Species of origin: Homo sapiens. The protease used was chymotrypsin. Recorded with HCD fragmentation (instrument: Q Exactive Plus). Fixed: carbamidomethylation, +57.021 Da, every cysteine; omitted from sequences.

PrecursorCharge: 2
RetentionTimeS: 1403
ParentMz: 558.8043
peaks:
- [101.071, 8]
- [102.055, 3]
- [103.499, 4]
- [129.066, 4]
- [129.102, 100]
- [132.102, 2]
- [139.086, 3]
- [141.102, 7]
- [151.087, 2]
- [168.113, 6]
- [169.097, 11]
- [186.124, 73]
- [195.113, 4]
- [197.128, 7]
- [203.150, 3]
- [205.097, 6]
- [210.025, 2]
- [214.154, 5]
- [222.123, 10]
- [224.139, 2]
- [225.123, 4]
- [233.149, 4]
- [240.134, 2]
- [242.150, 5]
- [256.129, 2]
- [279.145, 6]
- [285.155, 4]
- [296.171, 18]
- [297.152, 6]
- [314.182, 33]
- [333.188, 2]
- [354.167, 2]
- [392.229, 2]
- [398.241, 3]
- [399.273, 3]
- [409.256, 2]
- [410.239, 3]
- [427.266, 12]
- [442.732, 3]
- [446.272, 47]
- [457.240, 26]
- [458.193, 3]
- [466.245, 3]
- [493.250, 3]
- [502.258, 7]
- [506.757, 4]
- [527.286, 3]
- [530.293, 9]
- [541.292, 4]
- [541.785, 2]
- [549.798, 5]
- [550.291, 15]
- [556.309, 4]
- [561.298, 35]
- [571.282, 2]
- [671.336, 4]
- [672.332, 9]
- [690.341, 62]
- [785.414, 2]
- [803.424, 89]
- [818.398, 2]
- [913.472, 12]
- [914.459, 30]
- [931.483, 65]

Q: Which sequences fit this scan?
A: GKQLEDGRTL
Assignment confidence: high

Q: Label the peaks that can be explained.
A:
imm(Q) 101.07
imm(E) 102.06
y(1)+ 132.10
b(2)-H2O+ 168.11
b(2)-NH3+ 169.10
b(2)+ 186.12
int(QL-CO) 214.15
y(2)+ 233.15
int(QL) 242.15
b(3)-H2O+ 296.17
b(3)-NH3+ 297.15
b(3)+ 314.18
a(4)+ 399.27
b(4)-H2O+ 409.26
b(4)-NH3+ 410.24
b(4)+ 427.27
b(8)++ 442.73
y(4)+ 446.27
y(8)-H2O++ 457.24
y(8)++ 466.25
y(9)++ 530.29
precursor-H2O++ 549.80
precursor-NH3++ 550.29
b(5)+ 556.31
y(5)+ 561.30
b(6)+ 671.34
y(6)-H2O+ 672.33
y(6)+ 690.34
y(7)-H2O+ 785.41
y(7)+ 803.42
y(8)-H2O+ 913.47
y(8)-NH3+ 914.46
y(8)+ 931.48